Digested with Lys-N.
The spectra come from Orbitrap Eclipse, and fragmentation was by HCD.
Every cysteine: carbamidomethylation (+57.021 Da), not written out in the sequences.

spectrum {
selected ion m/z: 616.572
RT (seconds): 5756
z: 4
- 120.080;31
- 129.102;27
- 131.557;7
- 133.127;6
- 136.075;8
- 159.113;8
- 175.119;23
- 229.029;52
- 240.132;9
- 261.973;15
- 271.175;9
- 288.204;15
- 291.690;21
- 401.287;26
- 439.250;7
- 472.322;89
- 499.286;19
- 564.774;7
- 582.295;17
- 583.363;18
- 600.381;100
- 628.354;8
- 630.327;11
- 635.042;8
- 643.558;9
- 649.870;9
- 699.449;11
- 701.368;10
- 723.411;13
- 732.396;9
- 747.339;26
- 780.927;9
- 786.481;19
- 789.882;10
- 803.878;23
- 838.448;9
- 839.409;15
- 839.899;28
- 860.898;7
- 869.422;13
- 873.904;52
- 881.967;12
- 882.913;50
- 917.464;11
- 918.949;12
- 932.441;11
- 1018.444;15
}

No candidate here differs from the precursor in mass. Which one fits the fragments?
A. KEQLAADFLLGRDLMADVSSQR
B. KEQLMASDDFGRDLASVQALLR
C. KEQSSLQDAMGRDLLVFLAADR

Best fit: B

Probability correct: 99%
Ion assignments:
120.080 → immonium F
175.119 → y1
240.132 → b2-H2O
271.175 → y2-NH3
288.204 → y2
401.287 → y3
472.322 → y4
499.286 → b4
583.363 → y5-NH3
600.381 → y5
630.327 → b5
649.870 → y12++
699.449 → y6
701.368 → b6
723.411 → y13++
747.339 → b13++
780.927 → y14++
786.481 → y7
803.878 → b14++
838.448 → y15++
839.409 → b15++
873.904 → b16-H2O++
881.967 → y16++
882.913 → b16++
917.464 → y17++
932.441 → b17++
1018.444 → b9